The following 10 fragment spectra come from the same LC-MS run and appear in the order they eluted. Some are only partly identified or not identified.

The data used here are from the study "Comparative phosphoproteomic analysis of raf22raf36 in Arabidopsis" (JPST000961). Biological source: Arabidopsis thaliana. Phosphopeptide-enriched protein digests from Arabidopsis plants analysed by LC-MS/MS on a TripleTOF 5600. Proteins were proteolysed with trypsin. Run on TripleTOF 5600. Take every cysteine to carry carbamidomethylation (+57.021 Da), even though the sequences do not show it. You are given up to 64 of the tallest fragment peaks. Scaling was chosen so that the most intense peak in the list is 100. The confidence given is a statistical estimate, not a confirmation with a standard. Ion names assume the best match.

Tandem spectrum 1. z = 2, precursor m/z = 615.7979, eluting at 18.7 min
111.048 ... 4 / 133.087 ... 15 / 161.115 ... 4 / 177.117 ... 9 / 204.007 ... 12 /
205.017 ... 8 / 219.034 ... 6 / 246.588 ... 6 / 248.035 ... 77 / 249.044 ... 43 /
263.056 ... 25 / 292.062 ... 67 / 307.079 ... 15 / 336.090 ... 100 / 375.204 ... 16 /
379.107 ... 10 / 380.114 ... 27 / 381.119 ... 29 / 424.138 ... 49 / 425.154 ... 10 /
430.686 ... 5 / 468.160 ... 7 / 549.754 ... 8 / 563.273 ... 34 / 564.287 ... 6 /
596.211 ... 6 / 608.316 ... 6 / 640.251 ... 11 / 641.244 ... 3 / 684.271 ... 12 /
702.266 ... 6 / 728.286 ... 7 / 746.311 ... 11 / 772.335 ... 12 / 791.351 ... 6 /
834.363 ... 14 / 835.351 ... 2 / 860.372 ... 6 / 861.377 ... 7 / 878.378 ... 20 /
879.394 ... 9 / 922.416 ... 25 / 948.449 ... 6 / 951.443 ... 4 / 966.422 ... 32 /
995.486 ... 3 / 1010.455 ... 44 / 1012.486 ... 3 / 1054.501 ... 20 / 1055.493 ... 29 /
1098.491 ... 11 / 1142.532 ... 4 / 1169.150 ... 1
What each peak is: no ion series assigned
Likeliest peptide: unknown

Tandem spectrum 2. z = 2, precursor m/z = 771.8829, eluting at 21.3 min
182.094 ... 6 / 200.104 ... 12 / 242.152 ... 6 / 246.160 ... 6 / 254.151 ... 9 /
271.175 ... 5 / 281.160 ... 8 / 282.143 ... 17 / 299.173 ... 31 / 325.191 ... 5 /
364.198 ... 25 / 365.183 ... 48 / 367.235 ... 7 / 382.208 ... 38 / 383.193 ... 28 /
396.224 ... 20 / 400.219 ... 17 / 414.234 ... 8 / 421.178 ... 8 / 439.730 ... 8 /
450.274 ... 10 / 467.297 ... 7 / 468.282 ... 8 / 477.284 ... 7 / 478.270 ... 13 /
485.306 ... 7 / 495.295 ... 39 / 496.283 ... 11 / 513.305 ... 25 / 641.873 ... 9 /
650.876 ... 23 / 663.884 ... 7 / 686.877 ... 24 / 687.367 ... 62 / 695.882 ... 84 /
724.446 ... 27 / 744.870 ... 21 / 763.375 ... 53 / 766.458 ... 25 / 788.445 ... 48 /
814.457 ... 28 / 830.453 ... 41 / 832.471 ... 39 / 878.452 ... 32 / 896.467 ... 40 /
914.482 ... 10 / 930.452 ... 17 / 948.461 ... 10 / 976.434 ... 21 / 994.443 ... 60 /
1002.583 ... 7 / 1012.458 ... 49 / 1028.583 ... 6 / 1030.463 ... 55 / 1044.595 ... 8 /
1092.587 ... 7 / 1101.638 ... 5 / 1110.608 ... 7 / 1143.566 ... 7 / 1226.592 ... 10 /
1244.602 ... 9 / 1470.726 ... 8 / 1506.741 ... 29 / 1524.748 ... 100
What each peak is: no ion series assigned
Likeliest peptide: no confident match

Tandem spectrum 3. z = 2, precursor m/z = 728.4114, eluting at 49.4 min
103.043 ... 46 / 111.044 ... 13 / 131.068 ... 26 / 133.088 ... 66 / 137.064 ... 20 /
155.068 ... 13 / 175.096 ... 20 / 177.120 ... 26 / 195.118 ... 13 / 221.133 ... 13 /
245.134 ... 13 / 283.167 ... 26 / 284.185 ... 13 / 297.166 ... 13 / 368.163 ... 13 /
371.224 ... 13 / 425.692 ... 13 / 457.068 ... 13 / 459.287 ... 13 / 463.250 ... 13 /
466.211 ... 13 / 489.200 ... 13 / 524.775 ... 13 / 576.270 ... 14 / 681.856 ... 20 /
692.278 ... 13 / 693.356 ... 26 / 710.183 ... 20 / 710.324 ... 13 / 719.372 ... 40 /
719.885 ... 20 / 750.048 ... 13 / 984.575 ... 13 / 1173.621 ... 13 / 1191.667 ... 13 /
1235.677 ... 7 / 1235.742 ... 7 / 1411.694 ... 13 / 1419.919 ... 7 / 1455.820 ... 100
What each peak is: no ion series assigned
Likeliest peptide: not identified

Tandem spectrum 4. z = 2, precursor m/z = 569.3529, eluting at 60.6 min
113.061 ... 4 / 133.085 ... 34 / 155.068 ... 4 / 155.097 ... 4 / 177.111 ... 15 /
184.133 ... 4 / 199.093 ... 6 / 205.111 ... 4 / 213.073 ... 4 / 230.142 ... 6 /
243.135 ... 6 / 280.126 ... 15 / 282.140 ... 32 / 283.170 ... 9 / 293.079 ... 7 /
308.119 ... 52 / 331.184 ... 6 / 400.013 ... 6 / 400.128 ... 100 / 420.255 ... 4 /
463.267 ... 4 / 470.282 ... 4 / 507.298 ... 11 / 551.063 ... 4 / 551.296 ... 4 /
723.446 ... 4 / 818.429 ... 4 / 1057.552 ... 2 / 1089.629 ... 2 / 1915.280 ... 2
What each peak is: no ion series assigned
Likeliest peptide: no peptide assigned

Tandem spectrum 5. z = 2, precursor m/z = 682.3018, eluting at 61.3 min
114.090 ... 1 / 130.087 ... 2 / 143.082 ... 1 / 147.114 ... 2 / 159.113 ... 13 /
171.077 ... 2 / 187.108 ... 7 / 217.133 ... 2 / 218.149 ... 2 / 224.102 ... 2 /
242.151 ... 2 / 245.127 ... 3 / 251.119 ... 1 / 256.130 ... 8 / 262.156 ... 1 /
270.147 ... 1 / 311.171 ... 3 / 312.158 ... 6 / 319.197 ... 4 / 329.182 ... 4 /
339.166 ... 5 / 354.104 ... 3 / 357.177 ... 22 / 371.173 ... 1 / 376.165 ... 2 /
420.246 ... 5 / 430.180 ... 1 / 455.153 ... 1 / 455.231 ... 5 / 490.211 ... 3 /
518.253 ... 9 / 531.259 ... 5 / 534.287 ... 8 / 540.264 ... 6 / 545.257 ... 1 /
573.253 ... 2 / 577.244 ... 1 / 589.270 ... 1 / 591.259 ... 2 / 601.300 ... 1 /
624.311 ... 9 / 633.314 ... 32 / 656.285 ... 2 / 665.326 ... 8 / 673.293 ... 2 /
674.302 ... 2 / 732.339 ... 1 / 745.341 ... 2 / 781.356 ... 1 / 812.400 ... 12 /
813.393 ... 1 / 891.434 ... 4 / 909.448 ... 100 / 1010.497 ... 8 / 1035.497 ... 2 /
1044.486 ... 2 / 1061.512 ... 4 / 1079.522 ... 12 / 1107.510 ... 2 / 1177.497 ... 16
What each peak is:
y1: 147.114
y2: 218.149
y3: 319.197
y4: 420.246
y5: 534.287
y6: 665.326
y7: 812.400
y8: 909.448
y8++: 455.231
y9: 1010.497
y10: 1177.497
b2: 187.108
b3: 354.104
b4: 455.153
y1-NH3: 130.087
y8-H2O: 891.434
y10-H3PO4: 1079.522
y10-H3PO4++: 540.264
b3-H3PO4: 256.130
b4-H3PO4: 357.177
b6-H3PO4: 601.300
b7-H3PO4: 732.339
a2: 159.113
parent-H3PO4++: 633.314
parent-H2O++: 673.293
PF-CO internal: 217.133
PF internal: 245.127
PFMN internal: 490.211
PFMNT internal: 591.259
Likeliest peptide: SVS(ph)TPFMNTTAK, almost certain

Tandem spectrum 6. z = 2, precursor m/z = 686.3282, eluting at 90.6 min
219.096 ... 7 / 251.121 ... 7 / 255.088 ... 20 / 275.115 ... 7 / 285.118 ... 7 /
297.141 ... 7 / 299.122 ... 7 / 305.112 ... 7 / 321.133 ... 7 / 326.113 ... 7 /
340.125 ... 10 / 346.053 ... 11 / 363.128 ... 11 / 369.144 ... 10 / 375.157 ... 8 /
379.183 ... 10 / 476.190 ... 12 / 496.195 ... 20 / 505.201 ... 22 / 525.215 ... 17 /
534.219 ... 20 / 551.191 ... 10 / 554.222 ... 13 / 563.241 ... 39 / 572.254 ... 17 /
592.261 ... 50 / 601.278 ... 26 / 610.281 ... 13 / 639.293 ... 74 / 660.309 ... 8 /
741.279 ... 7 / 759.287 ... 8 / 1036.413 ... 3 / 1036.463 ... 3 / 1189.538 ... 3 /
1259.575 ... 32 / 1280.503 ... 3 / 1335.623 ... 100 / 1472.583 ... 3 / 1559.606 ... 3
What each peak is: no ion series assigned
Likeliest peptide: not identified

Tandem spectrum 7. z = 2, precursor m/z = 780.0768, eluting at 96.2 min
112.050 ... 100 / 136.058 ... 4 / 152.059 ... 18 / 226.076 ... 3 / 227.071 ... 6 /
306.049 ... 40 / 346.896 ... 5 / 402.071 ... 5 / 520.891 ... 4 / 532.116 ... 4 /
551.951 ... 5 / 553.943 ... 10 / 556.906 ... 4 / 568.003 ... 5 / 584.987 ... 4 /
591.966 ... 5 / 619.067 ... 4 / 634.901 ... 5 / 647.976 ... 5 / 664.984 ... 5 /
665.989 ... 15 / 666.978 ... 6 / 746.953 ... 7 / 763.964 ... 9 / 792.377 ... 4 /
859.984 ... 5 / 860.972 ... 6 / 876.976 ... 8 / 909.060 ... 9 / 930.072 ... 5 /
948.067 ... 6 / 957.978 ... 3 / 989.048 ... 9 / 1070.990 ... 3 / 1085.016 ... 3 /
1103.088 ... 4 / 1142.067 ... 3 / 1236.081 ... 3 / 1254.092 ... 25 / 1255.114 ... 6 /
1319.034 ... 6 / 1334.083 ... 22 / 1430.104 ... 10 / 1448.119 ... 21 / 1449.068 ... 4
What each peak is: no ion series assigned
Likeliest peptide: no confident match

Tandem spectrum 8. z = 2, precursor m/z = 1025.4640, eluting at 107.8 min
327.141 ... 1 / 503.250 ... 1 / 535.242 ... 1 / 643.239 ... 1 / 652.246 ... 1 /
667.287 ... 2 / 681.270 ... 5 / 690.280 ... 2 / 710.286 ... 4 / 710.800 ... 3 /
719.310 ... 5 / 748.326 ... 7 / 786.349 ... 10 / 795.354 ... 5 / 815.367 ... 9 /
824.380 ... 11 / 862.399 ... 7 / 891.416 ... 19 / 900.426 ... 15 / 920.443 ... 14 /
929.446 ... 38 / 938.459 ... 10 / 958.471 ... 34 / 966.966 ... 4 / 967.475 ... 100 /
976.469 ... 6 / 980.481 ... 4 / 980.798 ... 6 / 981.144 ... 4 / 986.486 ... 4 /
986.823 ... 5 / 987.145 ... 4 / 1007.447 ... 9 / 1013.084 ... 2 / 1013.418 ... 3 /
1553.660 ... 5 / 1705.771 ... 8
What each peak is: no ion series assigned
Likeliest peptide: no peptide assigned

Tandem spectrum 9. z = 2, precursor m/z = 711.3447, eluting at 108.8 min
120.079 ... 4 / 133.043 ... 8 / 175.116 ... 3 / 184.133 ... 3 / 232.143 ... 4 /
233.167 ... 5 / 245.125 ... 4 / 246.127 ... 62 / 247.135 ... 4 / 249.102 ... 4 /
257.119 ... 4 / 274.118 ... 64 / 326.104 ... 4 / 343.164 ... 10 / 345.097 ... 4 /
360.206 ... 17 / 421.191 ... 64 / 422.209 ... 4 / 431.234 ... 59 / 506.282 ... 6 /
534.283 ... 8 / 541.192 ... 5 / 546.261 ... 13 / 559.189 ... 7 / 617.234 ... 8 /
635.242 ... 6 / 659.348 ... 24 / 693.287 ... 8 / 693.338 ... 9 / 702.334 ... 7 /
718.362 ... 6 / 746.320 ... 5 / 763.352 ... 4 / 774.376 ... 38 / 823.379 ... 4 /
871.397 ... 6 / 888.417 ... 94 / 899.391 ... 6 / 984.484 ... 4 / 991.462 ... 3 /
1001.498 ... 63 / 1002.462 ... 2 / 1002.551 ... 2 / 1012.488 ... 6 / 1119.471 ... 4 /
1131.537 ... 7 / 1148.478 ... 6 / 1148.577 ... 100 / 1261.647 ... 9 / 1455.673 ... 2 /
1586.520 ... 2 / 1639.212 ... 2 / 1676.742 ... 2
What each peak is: no ion series assigned
Likeliest peptide: no peptide assigned

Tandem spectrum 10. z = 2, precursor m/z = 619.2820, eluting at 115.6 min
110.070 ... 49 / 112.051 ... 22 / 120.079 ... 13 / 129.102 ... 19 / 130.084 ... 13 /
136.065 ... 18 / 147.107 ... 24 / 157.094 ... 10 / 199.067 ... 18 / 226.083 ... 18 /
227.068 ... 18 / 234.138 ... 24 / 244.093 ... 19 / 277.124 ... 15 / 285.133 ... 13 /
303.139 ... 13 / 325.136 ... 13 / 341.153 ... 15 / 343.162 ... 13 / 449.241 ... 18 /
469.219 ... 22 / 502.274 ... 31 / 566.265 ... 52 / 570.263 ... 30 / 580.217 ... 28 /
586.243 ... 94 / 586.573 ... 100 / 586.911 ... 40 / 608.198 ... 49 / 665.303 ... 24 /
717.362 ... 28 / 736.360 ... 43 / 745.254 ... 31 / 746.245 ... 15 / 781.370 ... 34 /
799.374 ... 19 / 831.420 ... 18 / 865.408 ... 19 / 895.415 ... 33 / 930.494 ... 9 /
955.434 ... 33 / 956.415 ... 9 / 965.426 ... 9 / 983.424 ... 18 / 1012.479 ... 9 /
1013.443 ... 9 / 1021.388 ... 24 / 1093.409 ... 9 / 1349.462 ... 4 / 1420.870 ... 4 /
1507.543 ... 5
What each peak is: no ion series assigned
Likeliest peptide: not identified